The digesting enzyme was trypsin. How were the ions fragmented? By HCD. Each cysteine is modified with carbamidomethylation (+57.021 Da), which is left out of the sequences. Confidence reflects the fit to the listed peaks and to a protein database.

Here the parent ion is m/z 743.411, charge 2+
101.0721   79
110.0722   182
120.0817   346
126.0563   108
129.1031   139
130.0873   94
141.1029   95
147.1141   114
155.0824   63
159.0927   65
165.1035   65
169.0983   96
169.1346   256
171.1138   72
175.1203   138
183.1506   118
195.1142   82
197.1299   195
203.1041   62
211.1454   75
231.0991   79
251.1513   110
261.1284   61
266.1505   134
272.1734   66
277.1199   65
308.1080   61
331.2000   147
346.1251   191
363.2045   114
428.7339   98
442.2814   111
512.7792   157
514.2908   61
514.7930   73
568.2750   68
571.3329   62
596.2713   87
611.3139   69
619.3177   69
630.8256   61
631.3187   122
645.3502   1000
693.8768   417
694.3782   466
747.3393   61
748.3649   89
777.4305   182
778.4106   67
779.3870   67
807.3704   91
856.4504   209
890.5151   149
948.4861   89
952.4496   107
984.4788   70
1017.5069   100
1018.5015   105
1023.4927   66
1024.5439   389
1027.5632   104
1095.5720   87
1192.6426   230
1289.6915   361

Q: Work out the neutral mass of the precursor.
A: 1484.807 Da, calculated as (m/z − 1.00728) × 2.

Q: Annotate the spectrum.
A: 175.12 = y1 +R; 272.17 = y2 +P; 442.28 = y4 +GL; 571.33 = y5 +E; 856.45 = y8 +PST; 428.73 = y8++; 1024.54 = y10 +PA; 512.78 = y10++; 1095.57 = y11 +A; 1192.64 = y12 +P; 1289.69 = y13 +P; 645.35 = y13++; 693.88 = y14++ +P; 197.13 = b2 +VP; 169.13 = a2; 141.10 = int(PA-CO); 169.10 = int(PA); 171.11 = int(GL); 183.15 = int(LP-CO); 195.11 = int(PP); 203.10 = int(TE-CO); 211.15 = int(LP); 231.10 = int(TE); 266.15 = int(PPA); 363.20 = int(PPPA); 694.38 = y14++ isotope

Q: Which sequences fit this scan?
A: VPPPAPAPSTEGLPR (99%)

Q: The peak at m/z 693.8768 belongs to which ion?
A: That peak, m/z 693.8768, is y14++: the last 14 residues (PPPAPAPSTEGLPR), charge 2+.

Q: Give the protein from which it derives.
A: Suppressor APC domain-containing protein 2 (SAPCD2, Q86UD0), residues 12 to 26.

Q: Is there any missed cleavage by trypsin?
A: Missed sites: 0.